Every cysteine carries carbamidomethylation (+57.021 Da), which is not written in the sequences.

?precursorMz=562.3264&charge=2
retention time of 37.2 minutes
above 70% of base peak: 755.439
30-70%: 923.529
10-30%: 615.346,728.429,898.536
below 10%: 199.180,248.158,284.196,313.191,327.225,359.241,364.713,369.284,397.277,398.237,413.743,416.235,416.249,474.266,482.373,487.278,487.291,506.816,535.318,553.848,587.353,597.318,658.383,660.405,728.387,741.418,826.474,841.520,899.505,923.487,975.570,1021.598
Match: SIPAPALDAIR
How sure: 0.99
Alternatives: nothing close
Modified residues: none
Chemical formula: C50H86N14O15
Share of listed intensity explained: 63%
Cleavages seen: 7 of 10
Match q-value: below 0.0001
Protein match: ATP phosphoribosyltransferase regulatory subunit (CCNA_03627, A0A0H3CDV1)
Residues: 16-26
Stretches of unproven order: S1-I2, A9-R11
Assigned peaks: 359.241 y_3 | 413.743 y_8 2+ | 474.266 y_4 | 587.353 y_5 | 658.383 y_6 | 755.439 y_7 | 826.474 y_8 | 923.529 y_9
Probable second peptide in the scan: LIGLIQAPATK [z=2] - 248.158 y_2 | 284.196 b_3 | 397.277 b_4 | 416.249 y_4 | 615.346 y_6 | 728.429 y_7 | 898.536 y_9

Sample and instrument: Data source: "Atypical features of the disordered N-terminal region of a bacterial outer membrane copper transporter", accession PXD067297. Organism of origin: Caulobacter vibrioides NA1000. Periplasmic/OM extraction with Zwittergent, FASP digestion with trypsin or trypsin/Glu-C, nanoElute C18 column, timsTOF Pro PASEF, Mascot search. Experimental condition: strain: NA1000; medium: PYE. The digest was prepared with trypsin. Spectra from timsTOF Pro.